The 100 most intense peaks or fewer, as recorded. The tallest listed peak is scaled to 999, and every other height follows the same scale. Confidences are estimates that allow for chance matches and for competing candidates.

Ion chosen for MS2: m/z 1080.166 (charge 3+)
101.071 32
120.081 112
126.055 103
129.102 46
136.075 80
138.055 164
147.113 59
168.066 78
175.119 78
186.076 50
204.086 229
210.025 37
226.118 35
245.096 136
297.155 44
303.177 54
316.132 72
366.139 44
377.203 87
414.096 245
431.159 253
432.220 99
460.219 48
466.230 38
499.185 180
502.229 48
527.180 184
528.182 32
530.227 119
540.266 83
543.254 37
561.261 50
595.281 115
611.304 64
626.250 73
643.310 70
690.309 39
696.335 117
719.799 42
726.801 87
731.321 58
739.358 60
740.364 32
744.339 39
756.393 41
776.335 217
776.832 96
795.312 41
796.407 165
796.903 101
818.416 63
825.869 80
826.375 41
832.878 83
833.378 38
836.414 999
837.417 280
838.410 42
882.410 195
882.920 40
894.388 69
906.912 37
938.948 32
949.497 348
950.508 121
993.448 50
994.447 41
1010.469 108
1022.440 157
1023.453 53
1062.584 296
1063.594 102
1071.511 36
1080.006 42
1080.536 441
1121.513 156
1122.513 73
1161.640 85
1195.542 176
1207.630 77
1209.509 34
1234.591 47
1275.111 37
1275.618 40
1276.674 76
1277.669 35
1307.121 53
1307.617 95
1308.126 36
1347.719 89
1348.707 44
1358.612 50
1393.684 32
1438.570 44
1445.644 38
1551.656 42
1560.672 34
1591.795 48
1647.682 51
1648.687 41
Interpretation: DC(triox)FIVYQGHHGDVGAPM(ox)ADVILPGAAYTEK (confidence 55%); else DC(triox)FIVYQGHHGDVGAP(ox)MADVILPGAAYTEK (confidence 30%)
Taxon: Mus musculus | Precursor neutral mass: 3237.476 Da
Identified fragments (best match):
mz,ion
836.41,y8
949.50,y9
1062.58,y10
837.42,y8 isotope
431.16,int(PM(ox)AD)
414.10,b3
527.18,b4
499.19,a4
796.41,y15^2+
245.10,int(PM(ox))
950.51,y9 isotope
530.23,int(PM(ox)ADV)
120.08,immonium F
1063.59,y10 isotope
796.90,y15^2+ isotope
1307.62,y25^2+ isotope
1347.72,y13
377.20,y3
1161.64,y11
540.27,y4
136.08,immonium Y
1276.67,y12
626.25,b5
316.13,int(APM(ox))
643.31,int(PM(ox)ADVI)
611.30,y5
739.36,y7
147.11,y1
1307.12,y25^2+
1647.68,b15
460.22,int(PGAAY)
1591.80,y15
129.10,y1-18
297.16,int(PGAA)
1648.69,b15 isotope
1308.13,y25^2+ 2nd isotope
1277.67,y12 isotope
226.12,int(GAP)
740.36,y7 isotope
101.07,immonium Q
528.18,b4 isotope

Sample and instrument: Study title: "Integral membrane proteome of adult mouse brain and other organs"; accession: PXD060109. Sample origin: Mus musculus. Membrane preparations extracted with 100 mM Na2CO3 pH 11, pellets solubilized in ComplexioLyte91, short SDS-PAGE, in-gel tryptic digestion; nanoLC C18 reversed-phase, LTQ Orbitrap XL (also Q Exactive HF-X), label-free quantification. The digestion used trypsin.